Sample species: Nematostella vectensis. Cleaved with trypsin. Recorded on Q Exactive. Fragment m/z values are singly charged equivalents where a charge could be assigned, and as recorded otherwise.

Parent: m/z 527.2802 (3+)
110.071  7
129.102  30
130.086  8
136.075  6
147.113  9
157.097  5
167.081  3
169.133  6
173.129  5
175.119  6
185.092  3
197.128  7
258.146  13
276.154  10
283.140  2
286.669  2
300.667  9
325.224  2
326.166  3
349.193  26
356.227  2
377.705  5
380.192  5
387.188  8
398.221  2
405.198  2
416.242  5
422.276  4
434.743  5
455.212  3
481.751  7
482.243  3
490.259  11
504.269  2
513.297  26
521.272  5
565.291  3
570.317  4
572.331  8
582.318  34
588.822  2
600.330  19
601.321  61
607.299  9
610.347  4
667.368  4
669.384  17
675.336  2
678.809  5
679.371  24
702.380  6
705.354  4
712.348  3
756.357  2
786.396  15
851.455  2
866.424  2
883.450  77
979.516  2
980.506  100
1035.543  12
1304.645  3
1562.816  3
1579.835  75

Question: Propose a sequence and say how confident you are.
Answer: RKMPSPPGQPVEEK
Est. probability: 0.99
Runners-up: nothing close

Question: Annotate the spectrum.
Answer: 129.10 is y1-18; 130.09 is y1-17; 147.11 is y1; 157.10 is int. PS-28; 167.08 is int. PS-18; 169.13 is int. PV-28; 185.09 is int. PS; 197.13 is int. PV; 258.15 is y2-18; 276.15 is y2; 283.14 is int. PGQ; 300.67 is b5(2+); 349.19 is b6(2+); 380.19 is int. PPGQ; 387.19 is y3-18; 405.20 is y3; 416.24 is b3; 455.21 is int. PVEE; 481.75 is b9-17(2+); 482.24 is y9-17(2+); 490.26 is b9(2+); 504.27 is y4; 513.30 is b4; 521.27 is p-18(3+); 572.33 is a5; 582.32 is b5-18; 600.33 is b5; 601.32 is y5; 679.37 is b6-18; 712.35 is y6-17; 786.40 is y7; 851.46 is b8; 866.42 is y8-17; 883.45 is y8; 979.52 is b9; 980.51 is y9

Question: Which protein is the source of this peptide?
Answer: Uncharacterized protein (NEMVEDRAFT_v1g243056, A7S5T0), residues 150 to 163.

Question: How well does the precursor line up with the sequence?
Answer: m/z calculated: 527.2802. Resulting error: 0.0 ppm.

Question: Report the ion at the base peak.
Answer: Peak at m/z 980.506, assigned y9: the last 9 residues (PPGQPVEEK), charge 1+.

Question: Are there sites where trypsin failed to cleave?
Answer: 2 altogether: after R1 and K2.